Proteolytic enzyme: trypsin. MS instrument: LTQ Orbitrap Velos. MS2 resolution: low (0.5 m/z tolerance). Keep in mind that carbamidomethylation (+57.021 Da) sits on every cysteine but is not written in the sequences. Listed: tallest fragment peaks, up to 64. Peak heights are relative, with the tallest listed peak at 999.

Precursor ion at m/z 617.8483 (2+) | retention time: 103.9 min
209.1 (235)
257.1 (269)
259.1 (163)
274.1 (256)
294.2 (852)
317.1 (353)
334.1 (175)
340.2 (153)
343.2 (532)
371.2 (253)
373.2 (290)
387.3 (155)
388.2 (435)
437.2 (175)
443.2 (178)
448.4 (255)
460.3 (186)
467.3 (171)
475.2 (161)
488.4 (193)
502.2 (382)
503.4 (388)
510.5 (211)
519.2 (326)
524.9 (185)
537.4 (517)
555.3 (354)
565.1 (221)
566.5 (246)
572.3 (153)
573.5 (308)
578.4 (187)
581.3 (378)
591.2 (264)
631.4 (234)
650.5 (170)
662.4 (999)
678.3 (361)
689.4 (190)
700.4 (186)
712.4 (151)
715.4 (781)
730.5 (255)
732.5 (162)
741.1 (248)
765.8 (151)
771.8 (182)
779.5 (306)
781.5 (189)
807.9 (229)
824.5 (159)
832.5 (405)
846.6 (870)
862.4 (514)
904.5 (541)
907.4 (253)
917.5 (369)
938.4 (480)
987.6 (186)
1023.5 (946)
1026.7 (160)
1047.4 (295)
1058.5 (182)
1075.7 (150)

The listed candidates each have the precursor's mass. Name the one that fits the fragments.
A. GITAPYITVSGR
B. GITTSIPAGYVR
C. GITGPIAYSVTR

GITTSIPAGYVR, candidate B. How many b and y ions does each candidate match? 3 for A, 10 for B and 0 for C.

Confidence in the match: high
Fragment assignments: y6 662.4, y8 862.4, y7^2+ 388.2, b6-18 555.3, b6 573.5, b4 373.2, y2-17 257.1, y2 274.1, y5 565.1, b5 460.3, y3 437.2